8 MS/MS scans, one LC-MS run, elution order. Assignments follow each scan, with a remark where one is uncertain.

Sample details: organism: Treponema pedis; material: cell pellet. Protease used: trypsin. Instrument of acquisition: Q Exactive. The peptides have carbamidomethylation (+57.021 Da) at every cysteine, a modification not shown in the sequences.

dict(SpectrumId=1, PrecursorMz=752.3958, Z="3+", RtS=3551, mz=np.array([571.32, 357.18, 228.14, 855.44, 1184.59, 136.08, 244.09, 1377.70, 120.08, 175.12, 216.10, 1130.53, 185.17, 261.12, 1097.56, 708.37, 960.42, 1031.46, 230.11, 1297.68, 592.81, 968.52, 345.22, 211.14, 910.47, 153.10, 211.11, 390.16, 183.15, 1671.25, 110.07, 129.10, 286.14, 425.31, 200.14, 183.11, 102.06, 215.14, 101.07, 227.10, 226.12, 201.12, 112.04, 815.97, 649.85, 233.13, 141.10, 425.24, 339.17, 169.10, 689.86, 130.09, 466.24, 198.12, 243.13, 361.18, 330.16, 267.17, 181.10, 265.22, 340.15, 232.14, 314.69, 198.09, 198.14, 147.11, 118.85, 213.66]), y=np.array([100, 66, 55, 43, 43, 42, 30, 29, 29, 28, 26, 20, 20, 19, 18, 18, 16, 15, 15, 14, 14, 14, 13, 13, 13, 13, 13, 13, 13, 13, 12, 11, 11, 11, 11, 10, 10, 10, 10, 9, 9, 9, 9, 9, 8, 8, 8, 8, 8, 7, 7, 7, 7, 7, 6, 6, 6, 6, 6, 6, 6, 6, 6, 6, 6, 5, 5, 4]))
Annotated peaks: 175.12 = y1 +R; 232.14 = y2 +G; 345.22 = y3 +I; 571.32 = y5 +PE; 708.37 = y6 +H; 855.44 = y7 +F; 968.52 = y8 +I; 1097.56 = y9 +E; 1184.59 = y10 +S; 592.81 = y10^2; 1297.68 = y11 +I; 228.14 = b2 +LN; 357.18 = b3 +E; 211.11 = b2-17; 339.17 = b3-18; 340.15 = b3-17; 200.14 = a2; 183.11 = internal IS-18; 198.09 = internal SQ-18; 201.12 = internal IS; 215.14 = internal EL-28; 216.10 = internal SQ; 243.13 = internal EL; 244.09 = internal NE; 330.16 = internal ISE; 390.16 = internal SSSQ; 101.07 = imm(Q); 102.06 = imm(E); 110.07 = imm(H); 120.08 = imm(F)
Candidates:
1. LNELVSSSQISEIFHPEIGR	99%
Calculated mass: 2254.1594 Da
Backbone bonds with an ion: 12 of 19
From protein: Flagellar MS-ring protein (fliF, S6A4N4)

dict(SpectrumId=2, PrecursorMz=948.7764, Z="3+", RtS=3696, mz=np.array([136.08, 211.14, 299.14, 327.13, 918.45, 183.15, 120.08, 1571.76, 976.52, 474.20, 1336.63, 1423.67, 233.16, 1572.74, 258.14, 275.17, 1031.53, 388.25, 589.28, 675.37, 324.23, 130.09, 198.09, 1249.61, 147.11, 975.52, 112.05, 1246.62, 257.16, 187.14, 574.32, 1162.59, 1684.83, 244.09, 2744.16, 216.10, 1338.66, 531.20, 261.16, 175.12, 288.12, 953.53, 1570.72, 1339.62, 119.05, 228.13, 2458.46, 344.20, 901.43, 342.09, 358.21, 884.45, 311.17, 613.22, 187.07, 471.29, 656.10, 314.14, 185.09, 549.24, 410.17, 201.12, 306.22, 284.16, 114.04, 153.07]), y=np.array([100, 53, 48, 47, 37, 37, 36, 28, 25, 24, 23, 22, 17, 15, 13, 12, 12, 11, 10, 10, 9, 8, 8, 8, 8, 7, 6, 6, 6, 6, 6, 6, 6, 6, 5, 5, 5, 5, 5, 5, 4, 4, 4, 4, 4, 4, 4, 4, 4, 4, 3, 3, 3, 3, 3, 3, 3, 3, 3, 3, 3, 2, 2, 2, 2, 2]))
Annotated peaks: 147.11 = y1 +K; 275.17 = y2 +Q; 388.25 = y3 +I; 574.32 = y5 +GE; 675.37 = y6 +T; 918.45 = y8 +NE; 1031.53 = y9 +I; 1246.62 = y11 +NT; 327.13 = b2 +YY; 474.20 = b3 +F; 130.09 = y1-17; 257.16 = y2-18; 258.14 = y2-17; 901.43 = y8-17; 299.14 = a2; 187.07 = internal GE; 198.09 = internal NT-18; 216.10 = internal NT; 228.13 = internal IN; 233.16 = internal FI-28; 244.09 = internal NE; 261.16 = internal FI; 288.12 = internal ETG; 120.08 = imm(F); 136.08 = imm(Y)
Candidates:
1. YYFITTEDDSSYINTINETGEIQK	90%
Calculated mass: 2843.3025 Da
Backbone bonds with an ion: 10 of 23
From protein: Peptidase S9 prolyl oligopeptidase (TPE_0725, S6A342)

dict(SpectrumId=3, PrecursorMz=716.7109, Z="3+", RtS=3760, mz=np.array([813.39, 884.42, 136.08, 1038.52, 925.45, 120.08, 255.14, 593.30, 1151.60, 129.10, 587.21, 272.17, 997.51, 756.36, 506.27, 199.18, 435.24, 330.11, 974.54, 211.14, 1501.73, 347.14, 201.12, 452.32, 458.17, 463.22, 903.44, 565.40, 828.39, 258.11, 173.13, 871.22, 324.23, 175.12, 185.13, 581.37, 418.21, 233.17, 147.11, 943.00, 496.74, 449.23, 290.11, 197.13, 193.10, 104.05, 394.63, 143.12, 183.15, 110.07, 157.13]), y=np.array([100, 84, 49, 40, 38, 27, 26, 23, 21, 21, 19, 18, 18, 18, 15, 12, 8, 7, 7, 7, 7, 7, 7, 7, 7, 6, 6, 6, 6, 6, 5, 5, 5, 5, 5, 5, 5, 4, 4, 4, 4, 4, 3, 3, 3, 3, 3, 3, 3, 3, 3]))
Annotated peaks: 175.12 = y1 +R; 272.17 = y2 +P; 435.24 = y3 +Y; 506.27 = y4 +A; 593.30 = y5 +S; 756.36 = y6 +Y; 813.39 = y7 +G; 884.42 = y8 +A; 997.51 = y9 +L; 330.11 = b3 +(pyro)-QAM(ox); 458.17 = b4 +Q; 587.21 = b5 +E; 925.45 = b8 +KPL; 463.22 = b8^2; 1038.52 = b9 +I; 1151.60 = b10 +L; 255.14 = y2-17; 418.21 = y3-17; 157.13 = internal LA-28; 183.15 = internal PL-28; 185.13 = internal LA; 211.14 = internal PL; 258.11 = internal QE; 324.23 = internal PLI; 347.14 = internal AM(ox)Q; 452.32 = internal KPLI; 104.05 = imm(M); 136.08 = imm(Y)
Candidates:
1. (pyro)-QAM(ox)QEKPLILLAGYSAYPR	99%
Calculated mass: 2147.1085 Da
Backbone bonds with an ion: 14 of 18
From protein: Serine hydroxymethyltransferase (glyA, S6A353)

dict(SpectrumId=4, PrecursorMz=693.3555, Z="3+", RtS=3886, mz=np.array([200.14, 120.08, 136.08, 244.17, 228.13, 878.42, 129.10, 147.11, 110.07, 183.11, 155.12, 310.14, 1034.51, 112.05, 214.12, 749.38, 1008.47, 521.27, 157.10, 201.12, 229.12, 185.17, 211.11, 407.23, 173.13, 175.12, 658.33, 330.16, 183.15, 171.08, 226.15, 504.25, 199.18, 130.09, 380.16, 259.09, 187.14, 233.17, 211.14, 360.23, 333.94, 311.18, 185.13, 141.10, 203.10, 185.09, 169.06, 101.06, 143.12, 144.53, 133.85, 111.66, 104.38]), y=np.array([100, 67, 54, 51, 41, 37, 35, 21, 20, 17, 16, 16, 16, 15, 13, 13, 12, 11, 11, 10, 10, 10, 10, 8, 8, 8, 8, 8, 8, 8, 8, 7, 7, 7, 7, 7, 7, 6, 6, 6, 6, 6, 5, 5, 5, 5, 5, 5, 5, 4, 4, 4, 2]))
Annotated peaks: 147.11 = y1 +K; 244.17 = y2 +P; 407.23 = y3 +Y; 521.27 = y4 +N; 749.38 = y6 +EV; 878.42 = y7 +E; 1034.51 = y9 +GV; 228.13 = b2 +NI; 658.33 = b6; 129.10 = y1-18; 130.09 = y1-17; 226.15 = y2-18; 504.25 = y4-17; 211.11 = b2-17; 311.18 = b3-18; 200.14 = a2; 157.10 = internal GV; 185.09 = internal TT-18; 201.12 = internal ID-28; 203.10 = internal TT; 214.12 = internal VN; 229.12 = internal ID; 259.09 = internal EE; 330.16 = internal TID; 136.08 = imm(Y)
Candidates:
1. NITTIDMALAGVEEVNYPK	99%
Calculated mass: 2077.0402 Da
Backbone bonds with an ion: 9 of 18
From protein: Pyruvate ferredoxin/flavodoxin oxidoreductase (TPE_0803, S6A867)

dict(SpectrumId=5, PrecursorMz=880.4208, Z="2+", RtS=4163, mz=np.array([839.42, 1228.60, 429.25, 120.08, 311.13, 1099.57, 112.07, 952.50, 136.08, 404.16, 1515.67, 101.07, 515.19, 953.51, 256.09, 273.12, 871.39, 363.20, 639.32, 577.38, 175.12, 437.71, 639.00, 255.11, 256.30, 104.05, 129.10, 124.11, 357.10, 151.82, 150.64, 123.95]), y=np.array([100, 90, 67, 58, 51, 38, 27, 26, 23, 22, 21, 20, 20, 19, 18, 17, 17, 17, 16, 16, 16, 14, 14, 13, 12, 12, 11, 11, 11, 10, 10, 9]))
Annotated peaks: 175.12 = y1 +R; 363.20 = y3 +TS; 639.32 = y5 +FE; 839.42 = y7 +SL; 952.50 = y8 +I; 1099.57 = y9 +F; 1228.60 = y10 +E; 273.12 = b3 +QGS; 404.16 = b4 +M; 255.11 = b3-18; 256.09 = b3-17; 515.19 = b5-17; 101.07 = a1; 104.05 = imm(M); 120.08 = imm(F)
Candidates:
1. QGSMQEFISLFETSR	99%
Calculated mass: 1758.8247 Da
Backbone bonds with an ion: 9 of 14
From protein: ABC transporter (TPE_1806, S5ZVG7)

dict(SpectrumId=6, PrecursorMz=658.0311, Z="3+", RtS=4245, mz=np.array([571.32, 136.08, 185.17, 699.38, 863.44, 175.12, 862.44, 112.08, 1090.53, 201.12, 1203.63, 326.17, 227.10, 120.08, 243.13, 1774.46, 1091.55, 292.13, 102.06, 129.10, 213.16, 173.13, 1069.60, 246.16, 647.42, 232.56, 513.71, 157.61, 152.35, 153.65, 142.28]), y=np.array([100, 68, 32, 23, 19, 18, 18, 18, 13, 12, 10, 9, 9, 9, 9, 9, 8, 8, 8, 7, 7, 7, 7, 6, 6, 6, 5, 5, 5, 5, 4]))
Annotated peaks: 175.12 = y1 +R; 246.16 = y2 +A; 571.32 = y5 +PEV; 699.38 = y6 +Q; 862.44 = y7 +Y; 1203.63 = y10 +LEV; 213.16 = b2 +VI; 185.17 = a2; 173.13 = internal IS-28; 201.12 = internal IS; 227.10 = internal PE; 243.13 = internal LE; 292.13 = internal YQ; 326.17 = internal PEV; 102.06 = imm(E); 136.08 = imm(Y)
Candidates:
1. VISLEQVLEVYQPEVAR	90%
Calculated mass: 1971.0677 Da
Backbone bonds with an ion: 7 of 16
From protein: Lysine--tRNA ligase (lysK, S6A0Z2)

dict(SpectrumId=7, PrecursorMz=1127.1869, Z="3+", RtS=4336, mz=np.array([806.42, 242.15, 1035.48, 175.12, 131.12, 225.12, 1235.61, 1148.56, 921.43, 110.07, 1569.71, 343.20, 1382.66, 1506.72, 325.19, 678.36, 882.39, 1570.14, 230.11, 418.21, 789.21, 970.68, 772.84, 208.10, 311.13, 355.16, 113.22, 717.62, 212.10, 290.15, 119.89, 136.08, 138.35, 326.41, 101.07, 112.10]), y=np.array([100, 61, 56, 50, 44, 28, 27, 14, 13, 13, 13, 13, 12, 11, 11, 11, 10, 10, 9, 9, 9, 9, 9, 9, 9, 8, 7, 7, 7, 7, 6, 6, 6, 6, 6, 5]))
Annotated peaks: 175.12 = y1 +R; 290.15 = y2 +D; 418.21 = y3 +Q; 678.36 = y5 +FL; 806.42 = y7 +GA; 921.43 = y8 +D; 1035.48 = y9 +N; 1148.56 = y10 +L; 1235.61 = y11 +S; 1382.66 = y12 +F; 1569.71 = y28^2; 242.15 = b2 +IQ; 343.20 = b3 +T; 225.12 = b2-17; 325.19 = b3-18; 212.10 = internal QT-18; 230.11 = internal QT; 101.07 = imm(Q); 110.07 = imm(H); 136.08 = imm(Y)
Candidates:
1. IQTAAGTADIMSHTFECYFSLNDGAFLQDR	90%
Calculated mass: 3378.5285 Da
Backbone bonds with an ion: 12 of 29
From protein: Iron-containing alcohol dehydrogenase (TPE_1963, S5ZP92)

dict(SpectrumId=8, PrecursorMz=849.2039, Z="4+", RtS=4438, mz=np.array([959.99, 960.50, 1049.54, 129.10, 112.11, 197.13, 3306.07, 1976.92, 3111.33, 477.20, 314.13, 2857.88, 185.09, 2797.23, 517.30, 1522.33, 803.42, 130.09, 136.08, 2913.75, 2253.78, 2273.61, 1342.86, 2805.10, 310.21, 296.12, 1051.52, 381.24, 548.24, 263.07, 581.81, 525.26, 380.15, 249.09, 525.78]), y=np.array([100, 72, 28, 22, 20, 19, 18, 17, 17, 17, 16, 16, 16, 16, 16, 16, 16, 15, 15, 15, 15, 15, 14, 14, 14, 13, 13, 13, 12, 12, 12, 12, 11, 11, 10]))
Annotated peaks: 517.30 = y5; 803.42 = y15^2; 959.99 = y18^2 +PSE; 249.09 = b2 +M(ox)T; 1049.54 = b9; 525.26 = b9^2; 581.81 = b10^2 +I; 129.10 = y1-18; 130.09 = y1-17; 1051.52 = y20-17^2; 185.09 = b2-64; 314.13 = b3-64; 477.20 = b4-64; 197.13 = internal PV; 310.21 = internal PVI; 381.24 = internal PVIA; 136.08 = imm(Y)
Candidates:
1. M(ox)TEYKPVIAILTVPSEYAQEAADKLVEAGIK	60%